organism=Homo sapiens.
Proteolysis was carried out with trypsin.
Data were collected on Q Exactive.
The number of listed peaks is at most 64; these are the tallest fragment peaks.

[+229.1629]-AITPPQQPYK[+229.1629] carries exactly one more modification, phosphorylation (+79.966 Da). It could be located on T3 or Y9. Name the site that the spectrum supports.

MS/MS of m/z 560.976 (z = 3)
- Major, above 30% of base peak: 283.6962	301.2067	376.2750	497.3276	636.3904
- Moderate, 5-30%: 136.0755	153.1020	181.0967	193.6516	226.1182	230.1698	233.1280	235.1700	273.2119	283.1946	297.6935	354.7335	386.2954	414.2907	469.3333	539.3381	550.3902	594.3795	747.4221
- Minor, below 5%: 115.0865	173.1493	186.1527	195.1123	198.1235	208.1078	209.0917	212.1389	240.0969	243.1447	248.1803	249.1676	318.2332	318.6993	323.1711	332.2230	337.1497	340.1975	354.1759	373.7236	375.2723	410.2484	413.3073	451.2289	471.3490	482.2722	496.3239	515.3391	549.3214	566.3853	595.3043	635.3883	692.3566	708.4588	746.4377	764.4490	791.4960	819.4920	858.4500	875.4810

Position of the modification: T3. Written out: [+229.1629]-AIT[+79.9663]PPQQPYK[+229.1629]. Compatible with y3^2 at 318.6993, y2 at 539.3381 and y3 at 636.3904: T3. Not compatible: Y9.

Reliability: 99%
Peak annotations:
376.2750 → y1
539.3381 → y2
636.3904 → y3
318.6993 → y3^2
764.4490 → y4
301.2067 → b1
414.2907 → b2
595.3043 → b3
692.3566 → b4
746.4377 → y4-H2O
747.4221 → y4-NH3
875.4810 → y5-NH3
497.3276 → b3-H3PO4
594.3795 → b4-H3PO4
819.4920 → b6-H3PO4
273.2119 → a1
386.2954 → a2
195.1123 → int PP
198.1235 → int PQ-CO
226.1182 → int PQ
323.1711 → int PPQ
354.1759 → int PQQ
451.2289 → int PPQQ
136.0755 → imm. Y
230.1698 → whole tag